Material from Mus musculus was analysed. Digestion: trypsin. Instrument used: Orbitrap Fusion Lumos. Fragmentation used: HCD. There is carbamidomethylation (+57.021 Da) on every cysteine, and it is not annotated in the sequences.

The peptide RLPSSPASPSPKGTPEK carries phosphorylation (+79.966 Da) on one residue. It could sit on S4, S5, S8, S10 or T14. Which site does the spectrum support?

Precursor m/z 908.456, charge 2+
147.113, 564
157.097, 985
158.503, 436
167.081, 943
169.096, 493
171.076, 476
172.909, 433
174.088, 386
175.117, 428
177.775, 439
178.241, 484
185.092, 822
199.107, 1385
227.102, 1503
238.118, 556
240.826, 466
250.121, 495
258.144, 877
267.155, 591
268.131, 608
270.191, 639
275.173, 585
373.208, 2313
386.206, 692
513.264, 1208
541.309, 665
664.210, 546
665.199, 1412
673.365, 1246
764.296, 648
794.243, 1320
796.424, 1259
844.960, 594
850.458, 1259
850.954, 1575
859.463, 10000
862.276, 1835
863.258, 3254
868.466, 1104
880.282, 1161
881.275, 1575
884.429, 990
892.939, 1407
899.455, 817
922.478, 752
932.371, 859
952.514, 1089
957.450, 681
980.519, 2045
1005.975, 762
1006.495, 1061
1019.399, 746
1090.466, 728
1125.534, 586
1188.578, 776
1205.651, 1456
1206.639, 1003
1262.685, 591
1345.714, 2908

Ion evidence (b10 at 980.519, b12 at 1205.651 and b13 at 1262.685) fits T14, not S10. T14 accounts for b8 at 796.424, b10 at 980.519 and b12 at 1205.651, which S8 cannot do. Modification at T14 explains b8 at 796.424, b10 at 980.519 and b12 at 1205.651; modification at S5 does not. The modification lies on T14, hence RLPSSPASPSPKGT[+79.9663]PEK.

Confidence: high
Peak assignments: prec-H3PO4++ at 859.46 | b14-H3PO4 at 1345.71 | y3 at 373.21 | b10 at 980.52 | int(PE) at 227.10 | b12 at 1205.65 | int(PE-CO) at 199.11 | b8 at 796.42 | b14-H3PO4++ at 673.37 | y5-H3PO4 at 513.26 | a10 at 952.51 | int(PS-CO) at 157.10 | int(PS-H2O) at 167.08 | y2-H2O at 258.14 | int(PS) at 185.09 | prec-H2O++ at 899.46 | y10-NH3 at 1090.47 | b5 at 541.31 | b2 at 270.19 | b13 at 1262.69 | y1 at 147.11 | int(PA) at 169.10